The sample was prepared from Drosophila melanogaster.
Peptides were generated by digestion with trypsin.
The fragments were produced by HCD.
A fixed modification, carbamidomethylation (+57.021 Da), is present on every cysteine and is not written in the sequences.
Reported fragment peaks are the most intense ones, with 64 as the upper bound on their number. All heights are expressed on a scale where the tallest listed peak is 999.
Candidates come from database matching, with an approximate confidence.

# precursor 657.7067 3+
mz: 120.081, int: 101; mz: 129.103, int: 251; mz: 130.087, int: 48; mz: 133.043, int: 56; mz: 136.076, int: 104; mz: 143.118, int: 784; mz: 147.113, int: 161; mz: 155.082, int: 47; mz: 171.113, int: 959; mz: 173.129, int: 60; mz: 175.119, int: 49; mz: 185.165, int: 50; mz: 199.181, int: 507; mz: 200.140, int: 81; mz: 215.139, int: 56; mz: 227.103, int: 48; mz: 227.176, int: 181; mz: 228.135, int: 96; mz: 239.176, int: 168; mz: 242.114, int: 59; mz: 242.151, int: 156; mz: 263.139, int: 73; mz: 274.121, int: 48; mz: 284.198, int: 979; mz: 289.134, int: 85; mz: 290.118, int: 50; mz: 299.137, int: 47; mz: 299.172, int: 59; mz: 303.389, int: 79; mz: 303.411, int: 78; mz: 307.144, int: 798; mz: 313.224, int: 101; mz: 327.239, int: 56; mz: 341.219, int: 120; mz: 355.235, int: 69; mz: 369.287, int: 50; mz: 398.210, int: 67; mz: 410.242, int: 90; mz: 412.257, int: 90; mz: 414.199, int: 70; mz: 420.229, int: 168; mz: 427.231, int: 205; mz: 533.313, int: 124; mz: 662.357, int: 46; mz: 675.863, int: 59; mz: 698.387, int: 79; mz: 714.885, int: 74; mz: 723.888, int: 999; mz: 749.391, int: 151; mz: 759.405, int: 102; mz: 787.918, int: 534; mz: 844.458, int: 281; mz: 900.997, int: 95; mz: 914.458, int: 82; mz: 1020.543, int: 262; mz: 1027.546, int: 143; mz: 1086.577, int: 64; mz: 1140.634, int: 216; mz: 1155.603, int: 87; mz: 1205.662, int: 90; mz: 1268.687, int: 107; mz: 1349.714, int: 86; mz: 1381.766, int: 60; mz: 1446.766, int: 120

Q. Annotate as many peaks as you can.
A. 147.113 y1; 307.144 y2; 420.229 y3; 533.313 y4; 662.357 y5; 749.391 y6; 1020.543 y9; 1205.662 y11; 1349.714 y13; 1446.766 y14; 723.888 y14 2+; 759.405 y15 2+; 787.918 y16 2+; 844.458 y17 2+; 900.997 y18 2+; 171.113 b2; 284.198 b3; 129.103 y1-H2O; 130.087 y1-NH3; 289.134 y2-H2O; 290.118 y2-NH3; 714.885 y14-H2O 2+; 143.118 a2; 155.082 int(PG); 199.181 int(II-CO); 215.139 int(TI); 227.176 int(II); 242.114 int(PGS); 242.151 int(IGA); 274.121 int(IC); 299.137 int(PGSG); 355.235 int(IIGA); 427.231 int(PGSGK); 133.043 imm(C(cam))

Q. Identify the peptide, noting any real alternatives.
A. AVIIGAPGSGKGTISELICK, 0.99

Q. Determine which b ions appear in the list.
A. b2 and b3.

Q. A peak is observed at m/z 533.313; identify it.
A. m/z 533.313, ion y4, the last 4 residues (LICK), charge 1+.